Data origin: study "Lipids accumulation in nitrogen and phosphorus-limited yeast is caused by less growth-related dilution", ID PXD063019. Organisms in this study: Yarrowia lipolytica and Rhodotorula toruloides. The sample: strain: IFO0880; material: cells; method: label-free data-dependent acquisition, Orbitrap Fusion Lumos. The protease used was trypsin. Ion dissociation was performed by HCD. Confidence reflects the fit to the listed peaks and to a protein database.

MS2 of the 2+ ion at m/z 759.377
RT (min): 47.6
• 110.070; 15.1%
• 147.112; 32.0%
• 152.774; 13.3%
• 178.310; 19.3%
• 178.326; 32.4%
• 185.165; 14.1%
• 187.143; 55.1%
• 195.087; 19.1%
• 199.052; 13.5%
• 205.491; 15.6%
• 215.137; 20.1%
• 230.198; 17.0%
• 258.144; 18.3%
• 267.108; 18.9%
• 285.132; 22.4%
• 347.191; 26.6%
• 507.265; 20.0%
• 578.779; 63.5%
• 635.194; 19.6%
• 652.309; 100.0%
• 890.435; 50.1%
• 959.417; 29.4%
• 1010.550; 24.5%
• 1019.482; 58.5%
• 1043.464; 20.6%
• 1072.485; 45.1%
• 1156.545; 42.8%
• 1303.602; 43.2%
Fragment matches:
- y(1), 147.112
- y(3), 347.191
- y(8), 890.435
- y(9), 1019.482
- y(10), 1156.545
- y(10)²⁺, 578.779
- y(11), 1303.602
- y(11)²⁺, 652.309
- b(2), 215.137
- b(8), 959.417
- b(9), 1072.485
- y(2)-H2O, 258.144
- a(2), 187.143
- HE internal, 267.108
- FH internal, 285.132
- immonium H, 110.070
Peptide call: TIFHESDELVAEK
How sure: 0.99
Modified residues: none
Formula: C67H104N16O24
Theoretical neutral mass: 1516.7409 Da
Intensity explained: 74%
Backbone bonds with an ion: 8 of 12
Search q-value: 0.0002
Residues the ladder does not order: T1-I2, S6-E8, A11-E12